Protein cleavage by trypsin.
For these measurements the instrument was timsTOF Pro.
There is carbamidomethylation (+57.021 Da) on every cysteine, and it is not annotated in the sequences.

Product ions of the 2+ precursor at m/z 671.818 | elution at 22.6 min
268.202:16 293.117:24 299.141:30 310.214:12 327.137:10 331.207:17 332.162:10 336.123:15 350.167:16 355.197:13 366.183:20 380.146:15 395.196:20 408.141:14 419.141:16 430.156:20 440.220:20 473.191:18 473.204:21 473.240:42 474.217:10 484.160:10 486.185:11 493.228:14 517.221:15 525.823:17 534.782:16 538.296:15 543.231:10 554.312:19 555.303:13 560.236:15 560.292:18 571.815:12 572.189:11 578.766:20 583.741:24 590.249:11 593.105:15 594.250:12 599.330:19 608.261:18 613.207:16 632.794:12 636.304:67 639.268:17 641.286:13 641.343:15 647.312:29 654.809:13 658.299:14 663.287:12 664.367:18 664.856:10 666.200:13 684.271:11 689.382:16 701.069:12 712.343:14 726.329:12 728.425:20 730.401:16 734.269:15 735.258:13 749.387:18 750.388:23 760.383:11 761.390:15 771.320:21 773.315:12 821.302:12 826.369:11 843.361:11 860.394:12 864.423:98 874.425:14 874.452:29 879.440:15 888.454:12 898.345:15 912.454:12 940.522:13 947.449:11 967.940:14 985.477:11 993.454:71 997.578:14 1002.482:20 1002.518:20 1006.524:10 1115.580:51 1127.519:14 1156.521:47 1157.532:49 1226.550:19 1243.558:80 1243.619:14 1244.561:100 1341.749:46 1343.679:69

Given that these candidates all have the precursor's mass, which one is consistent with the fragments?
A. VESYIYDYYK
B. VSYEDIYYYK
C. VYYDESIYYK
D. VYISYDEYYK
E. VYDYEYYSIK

B, which is VSYEDIYYYK. Matched ions (b and y): 3 for A, 10 for B, 2 for C, 2 for D and 1 for E.

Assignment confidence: 99%
Ions assigned:
m/z 473.240: y3+
m/z 636.304: y4+
m/z 749.387: y5+
m/z 864.423: y6+
m/z 993.454: y7+
m/z 1156.521: y8+
m/z 578.766: y8++
m/z 1243.558: y9+
m/z 350.167: b3+
m/z 594.250: b5+
m/z 1226.550: y9-NH3+
m/z 332.162: b3-H2O+
m/z 663.287: precursor-NH3++
m/z 380.146: SYE internal
m/z 408.141: YED internal
m/z 440.220: IYY internal
m/z 1157.532: y8+ iso1
m/z 1244.561: y9+ iso1